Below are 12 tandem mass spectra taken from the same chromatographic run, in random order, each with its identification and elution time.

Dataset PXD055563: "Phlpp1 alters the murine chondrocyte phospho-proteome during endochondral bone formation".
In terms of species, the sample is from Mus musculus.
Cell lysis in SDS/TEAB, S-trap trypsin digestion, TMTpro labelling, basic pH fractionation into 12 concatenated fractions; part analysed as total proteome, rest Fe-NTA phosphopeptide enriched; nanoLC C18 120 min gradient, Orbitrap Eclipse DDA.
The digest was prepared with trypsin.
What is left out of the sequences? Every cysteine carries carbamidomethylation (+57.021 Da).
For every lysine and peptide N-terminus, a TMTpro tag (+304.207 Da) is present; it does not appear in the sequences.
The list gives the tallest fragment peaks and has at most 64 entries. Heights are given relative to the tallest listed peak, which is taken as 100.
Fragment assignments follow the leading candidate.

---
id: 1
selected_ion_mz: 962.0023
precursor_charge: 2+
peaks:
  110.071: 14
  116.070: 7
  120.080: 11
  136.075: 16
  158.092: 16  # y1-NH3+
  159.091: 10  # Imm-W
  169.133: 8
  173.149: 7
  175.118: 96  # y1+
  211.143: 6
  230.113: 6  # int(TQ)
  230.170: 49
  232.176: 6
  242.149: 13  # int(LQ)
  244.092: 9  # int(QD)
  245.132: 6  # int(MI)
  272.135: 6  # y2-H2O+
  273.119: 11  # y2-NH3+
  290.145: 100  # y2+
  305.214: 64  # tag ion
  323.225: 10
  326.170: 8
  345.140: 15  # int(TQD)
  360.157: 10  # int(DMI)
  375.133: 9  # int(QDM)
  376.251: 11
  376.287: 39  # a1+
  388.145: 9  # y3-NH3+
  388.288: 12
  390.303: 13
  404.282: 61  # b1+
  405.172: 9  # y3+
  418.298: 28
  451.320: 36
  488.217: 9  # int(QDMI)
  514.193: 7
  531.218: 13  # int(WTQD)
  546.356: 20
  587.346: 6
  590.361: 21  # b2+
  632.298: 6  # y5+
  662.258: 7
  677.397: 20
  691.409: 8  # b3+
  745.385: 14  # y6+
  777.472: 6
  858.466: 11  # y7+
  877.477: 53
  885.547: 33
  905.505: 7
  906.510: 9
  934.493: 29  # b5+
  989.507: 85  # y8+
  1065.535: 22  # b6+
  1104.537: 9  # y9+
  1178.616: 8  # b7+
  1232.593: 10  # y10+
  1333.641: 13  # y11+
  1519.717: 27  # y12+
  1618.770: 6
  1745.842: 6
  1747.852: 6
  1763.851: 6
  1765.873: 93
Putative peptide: VWTQDMILQVDDR, 99%
RT: 103.1 min

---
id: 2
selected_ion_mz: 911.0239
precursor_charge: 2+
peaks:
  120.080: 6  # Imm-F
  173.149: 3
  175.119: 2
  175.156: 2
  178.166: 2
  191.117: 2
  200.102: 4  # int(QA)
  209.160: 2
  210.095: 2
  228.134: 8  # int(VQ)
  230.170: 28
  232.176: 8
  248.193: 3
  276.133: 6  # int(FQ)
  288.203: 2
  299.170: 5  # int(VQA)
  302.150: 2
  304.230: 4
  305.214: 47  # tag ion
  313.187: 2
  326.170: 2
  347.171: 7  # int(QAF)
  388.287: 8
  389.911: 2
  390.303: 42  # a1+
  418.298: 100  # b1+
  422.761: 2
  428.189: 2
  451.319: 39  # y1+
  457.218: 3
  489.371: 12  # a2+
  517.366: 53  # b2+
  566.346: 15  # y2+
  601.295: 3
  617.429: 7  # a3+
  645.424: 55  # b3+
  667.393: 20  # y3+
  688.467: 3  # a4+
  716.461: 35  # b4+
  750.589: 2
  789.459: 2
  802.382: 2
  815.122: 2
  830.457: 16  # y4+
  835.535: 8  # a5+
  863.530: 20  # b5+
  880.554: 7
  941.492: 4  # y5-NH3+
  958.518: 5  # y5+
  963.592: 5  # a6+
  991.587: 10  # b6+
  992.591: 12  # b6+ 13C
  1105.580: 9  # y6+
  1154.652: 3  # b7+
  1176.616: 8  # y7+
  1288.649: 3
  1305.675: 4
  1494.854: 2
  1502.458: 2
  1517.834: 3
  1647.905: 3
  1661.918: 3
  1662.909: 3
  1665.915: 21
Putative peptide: LVQAFQYTDK, 99%
RT: 91.8 min

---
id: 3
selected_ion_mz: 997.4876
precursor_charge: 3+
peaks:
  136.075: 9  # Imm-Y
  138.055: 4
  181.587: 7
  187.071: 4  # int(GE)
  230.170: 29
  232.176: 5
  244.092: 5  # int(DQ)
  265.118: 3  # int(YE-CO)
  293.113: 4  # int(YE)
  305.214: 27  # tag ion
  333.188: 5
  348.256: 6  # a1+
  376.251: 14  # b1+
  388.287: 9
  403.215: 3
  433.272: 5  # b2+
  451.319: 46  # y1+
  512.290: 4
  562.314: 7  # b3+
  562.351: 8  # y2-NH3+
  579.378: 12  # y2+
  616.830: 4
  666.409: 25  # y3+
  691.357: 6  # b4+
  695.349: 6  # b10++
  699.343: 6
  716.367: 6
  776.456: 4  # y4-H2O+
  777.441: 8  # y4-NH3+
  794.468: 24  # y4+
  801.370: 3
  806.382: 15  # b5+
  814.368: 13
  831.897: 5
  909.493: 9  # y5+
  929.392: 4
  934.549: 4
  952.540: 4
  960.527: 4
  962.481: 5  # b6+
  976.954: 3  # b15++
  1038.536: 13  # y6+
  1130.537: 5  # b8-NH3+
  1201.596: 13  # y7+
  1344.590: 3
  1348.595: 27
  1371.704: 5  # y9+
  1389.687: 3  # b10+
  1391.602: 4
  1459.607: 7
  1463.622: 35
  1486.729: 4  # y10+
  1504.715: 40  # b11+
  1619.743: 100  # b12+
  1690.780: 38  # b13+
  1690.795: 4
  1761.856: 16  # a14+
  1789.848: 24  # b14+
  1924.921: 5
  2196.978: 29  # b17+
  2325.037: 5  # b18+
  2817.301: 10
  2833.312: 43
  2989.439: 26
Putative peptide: AGEEDRGQLEDDAVYEDQSQK, 99%
RT: 57.5 min

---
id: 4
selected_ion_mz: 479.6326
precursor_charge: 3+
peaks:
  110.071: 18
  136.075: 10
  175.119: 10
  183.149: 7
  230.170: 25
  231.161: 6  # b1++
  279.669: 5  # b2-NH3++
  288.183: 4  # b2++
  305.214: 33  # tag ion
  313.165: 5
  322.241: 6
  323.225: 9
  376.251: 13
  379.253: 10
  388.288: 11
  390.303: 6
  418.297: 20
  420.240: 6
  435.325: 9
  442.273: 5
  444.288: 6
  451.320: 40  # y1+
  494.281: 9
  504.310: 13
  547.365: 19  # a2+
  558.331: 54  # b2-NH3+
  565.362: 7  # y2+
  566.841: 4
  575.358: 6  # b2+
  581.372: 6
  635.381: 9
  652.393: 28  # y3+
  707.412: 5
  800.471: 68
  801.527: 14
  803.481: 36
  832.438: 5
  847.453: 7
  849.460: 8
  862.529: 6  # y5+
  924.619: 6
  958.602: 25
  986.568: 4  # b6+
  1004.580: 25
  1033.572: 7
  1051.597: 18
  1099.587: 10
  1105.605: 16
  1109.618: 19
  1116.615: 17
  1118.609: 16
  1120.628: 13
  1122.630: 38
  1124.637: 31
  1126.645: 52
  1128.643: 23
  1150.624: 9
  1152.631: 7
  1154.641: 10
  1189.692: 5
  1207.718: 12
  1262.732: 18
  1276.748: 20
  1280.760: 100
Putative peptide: RNPLSNK, 99%
RT: 44.6 min

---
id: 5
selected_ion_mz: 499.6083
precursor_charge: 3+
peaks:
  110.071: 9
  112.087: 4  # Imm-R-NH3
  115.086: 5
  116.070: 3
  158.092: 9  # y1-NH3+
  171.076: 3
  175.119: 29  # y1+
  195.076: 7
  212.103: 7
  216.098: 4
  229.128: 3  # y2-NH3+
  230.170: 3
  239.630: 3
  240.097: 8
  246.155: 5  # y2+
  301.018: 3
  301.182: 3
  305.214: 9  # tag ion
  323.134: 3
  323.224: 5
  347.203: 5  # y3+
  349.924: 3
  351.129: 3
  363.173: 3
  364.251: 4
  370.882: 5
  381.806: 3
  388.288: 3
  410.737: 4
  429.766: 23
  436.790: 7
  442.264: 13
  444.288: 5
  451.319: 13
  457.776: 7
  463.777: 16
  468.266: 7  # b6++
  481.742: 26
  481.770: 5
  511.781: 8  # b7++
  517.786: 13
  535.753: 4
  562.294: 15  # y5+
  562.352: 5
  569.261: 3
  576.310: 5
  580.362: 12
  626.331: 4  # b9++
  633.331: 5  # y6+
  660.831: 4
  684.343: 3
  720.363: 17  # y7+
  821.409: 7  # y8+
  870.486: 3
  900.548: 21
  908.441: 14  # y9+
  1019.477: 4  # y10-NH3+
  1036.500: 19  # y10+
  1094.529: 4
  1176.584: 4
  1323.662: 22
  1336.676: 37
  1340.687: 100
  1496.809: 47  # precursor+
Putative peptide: RQSTSASQTAR, 99%
RT: 11.7 min

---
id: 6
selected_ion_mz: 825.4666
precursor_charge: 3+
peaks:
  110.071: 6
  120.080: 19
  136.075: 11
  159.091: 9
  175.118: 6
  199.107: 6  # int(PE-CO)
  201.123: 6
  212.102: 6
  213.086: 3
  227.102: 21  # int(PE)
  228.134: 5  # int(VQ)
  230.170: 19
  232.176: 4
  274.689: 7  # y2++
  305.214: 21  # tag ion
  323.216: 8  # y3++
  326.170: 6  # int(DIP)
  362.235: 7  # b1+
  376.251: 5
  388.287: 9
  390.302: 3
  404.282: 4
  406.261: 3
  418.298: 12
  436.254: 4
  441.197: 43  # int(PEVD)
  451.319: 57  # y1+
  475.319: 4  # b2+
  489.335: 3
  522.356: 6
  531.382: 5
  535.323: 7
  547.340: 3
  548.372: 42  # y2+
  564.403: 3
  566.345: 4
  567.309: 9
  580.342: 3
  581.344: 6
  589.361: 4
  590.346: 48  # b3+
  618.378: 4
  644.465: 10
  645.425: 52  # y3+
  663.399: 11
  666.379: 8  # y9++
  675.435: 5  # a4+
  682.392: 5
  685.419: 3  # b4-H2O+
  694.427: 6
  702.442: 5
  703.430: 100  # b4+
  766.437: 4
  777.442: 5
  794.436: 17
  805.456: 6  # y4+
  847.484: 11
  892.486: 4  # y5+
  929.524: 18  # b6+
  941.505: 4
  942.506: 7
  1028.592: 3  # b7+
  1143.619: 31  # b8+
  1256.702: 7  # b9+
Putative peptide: GLDIPEVDLVVQSCPPK, 99%
RT: 110.8 min

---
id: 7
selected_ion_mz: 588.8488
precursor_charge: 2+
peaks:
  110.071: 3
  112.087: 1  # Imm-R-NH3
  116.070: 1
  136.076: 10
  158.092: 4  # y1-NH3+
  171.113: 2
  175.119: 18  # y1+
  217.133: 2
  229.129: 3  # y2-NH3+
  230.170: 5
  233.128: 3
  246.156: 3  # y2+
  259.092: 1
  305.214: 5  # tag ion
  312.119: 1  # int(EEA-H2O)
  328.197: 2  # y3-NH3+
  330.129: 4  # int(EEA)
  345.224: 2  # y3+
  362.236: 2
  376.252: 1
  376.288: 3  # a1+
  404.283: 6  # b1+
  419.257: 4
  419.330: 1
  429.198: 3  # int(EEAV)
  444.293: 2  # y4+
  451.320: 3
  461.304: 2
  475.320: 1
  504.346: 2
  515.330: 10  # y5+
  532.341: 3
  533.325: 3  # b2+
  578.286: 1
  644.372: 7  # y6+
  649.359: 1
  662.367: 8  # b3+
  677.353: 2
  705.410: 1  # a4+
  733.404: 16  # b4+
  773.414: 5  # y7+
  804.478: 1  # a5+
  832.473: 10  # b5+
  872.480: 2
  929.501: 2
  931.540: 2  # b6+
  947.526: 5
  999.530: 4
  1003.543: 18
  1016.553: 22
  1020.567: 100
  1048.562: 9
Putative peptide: VEEAVVAR, 99%
RT: 53.2 min

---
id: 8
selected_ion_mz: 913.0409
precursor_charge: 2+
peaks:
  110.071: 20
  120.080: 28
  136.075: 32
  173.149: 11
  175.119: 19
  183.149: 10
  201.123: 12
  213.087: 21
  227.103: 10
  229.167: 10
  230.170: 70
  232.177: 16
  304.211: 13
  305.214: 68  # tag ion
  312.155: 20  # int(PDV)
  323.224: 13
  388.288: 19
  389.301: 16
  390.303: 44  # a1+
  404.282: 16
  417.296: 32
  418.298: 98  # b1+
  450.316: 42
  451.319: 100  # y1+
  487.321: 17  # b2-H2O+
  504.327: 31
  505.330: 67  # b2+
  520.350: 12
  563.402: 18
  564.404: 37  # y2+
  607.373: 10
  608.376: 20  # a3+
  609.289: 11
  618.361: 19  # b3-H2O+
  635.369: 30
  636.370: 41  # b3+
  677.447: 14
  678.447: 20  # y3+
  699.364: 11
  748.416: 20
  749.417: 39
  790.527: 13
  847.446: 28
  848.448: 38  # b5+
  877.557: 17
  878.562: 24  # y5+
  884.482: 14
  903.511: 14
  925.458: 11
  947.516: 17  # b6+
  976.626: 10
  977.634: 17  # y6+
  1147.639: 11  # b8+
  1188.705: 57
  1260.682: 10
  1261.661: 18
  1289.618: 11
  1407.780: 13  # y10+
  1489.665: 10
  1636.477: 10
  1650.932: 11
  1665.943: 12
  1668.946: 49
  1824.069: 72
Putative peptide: ISMPDVSLNLK, 99%
RT: 106.4 min

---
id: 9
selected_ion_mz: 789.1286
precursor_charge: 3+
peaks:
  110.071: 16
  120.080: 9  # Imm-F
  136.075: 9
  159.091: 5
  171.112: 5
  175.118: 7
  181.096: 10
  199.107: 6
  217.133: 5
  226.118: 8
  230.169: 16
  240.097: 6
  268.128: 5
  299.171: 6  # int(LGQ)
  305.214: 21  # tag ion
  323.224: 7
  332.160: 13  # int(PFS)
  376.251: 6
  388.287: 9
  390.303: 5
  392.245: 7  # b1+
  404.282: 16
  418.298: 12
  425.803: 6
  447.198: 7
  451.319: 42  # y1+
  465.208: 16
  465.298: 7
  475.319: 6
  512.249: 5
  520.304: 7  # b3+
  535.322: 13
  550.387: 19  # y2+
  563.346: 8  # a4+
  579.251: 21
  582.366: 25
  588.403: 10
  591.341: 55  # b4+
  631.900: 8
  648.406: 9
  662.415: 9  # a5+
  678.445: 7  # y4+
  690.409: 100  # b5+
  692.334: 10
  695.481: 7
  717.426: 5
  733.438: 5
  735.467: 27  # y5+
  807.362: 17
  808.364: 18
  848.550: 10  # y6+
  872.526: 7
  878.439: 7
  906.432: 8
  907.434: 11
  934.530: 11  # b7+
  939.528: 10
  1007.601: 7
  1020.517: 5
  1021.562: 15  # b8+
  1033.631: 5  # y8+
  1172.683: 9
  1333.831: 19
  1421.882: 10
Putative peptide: SAGAVPFSPTLGQIGGAVK, 99%
RT: 101.9 min

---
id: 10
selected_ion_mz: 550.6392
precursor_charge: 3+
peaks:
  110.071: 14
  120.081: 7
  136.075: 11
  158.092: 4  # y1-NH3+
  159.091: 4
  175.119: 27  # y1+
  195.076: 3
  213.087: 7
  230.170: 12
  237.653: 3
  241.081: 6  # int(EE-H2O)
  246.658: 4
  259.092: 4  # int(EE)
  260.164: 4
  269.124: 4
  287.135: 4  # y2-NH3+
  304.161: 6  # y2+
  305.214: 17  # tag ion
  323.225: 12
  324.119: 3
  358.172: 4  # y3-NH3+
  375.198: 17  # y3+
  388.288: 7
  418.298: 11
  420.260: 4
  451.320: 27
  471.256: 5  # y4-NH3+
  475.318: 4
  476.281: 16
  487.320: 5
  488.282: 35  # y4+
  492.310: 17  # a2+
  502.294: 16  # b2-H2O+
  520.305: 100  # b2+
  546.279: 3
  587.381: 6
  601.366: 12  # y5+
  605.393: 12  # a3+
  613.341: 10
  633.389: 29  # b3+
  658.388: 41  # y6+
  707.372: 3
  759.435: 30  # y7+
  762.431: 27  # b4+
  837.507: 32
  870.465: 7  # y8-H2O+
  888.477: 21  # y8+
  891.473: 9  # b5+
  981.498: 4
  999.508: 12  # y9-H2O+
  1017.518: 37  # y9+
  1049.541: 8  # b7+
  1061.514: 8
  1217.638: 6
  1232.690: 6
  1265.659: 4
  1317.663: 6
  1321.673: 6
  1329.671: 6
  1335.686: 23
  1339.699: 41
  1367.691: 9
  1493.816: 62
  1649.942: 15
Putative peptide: NTIEETGILAER, 99%
RT: 74.5 min

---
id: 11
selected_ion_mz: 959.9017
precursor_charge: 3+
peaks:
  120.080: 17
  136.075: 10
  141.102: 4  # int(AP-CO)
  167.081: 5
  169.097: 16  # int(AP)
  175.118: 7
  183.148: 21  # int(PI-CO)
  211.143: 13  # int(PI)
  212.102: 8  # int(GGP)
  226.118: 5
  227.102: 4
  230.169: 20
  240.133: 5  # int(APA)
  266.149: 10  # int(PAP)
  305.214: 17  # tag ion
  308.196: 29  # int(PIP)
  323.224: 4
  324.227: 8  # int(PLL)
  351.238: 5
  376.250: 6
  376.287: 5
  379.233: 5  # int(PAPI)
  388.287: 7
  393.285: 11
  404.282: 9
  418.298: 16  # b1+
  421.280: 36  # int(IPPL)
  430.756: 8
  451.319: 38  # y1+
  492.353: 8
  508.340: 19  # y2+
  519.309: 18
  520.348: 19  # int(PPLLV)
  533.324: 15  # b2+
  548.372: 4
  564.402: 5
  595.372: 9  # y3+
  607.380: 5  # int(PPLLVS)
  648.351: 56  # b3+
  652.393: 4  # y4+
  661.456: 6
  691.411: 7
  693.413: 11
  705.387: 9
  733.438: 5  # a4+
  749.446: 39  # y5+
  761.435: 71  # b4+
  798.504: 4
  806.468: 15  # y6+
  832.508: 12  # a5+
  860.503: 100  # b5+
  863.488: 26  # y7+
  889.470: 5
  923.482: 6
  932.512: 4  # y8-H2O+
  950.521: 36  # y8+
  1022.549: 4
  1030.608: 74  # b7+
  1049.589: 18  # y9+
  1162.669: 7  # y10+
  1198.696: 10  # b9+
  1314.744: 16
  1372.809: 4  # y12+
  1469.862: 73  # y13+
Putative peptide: LDDLVVAPAPIPPLLVSGGPGSGK, 99%
RT: 124.9 min

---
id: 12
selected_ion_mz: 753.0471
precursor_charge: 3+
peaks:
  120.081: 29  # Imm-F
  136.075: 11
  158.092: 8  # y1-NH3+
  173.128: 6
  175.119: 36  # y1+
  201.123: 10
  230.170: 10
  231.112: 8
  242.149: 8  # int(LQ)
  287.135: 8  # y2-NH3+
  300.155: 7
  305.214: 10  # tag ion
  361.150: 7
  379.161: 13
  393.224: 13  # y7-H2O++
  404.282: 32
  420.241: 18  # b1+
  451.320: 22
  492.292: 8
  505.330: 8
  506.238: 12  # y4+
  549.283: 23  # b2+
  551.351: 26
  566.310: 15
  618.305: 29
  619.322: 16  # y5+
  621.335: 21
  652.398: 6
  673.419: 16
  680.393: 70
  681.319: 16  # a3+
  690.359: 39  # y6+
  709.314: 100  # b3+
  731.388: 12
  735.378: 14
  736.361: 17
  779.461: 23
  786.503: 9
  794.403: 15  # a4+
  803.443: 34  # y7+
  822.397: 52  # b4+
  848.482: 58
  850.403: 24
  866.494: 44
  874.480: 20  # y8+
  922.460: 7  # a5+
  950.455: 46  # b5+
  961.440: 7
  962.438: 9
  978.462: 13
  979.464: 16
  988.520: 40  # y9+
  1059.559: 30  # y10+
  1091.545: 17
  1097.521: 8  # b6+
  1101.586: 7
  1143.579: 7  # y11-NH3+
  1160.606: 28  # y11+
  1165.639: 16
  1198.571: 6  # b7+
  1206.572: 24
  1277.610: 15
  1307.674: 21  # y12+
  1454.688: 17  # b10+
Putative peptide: DECLQFTANALALAMER, 99%
Likely co-fragmented peptide: VFEVSLADLQNDEVAFR, charge 3, m/z 752.73; its peaks: y4+ 492.292, b2+ 551.351, y5+ 621.335, b3+ 680.393, y6+ 736.361, b4+ 779.461, y7+ 850.403, b5+ 866.494, y8+ 978.462, y9+ 1091.545, b8+ 1165.639, y10+ 1206.572, y11+ 1277.610
RT: 118.8 min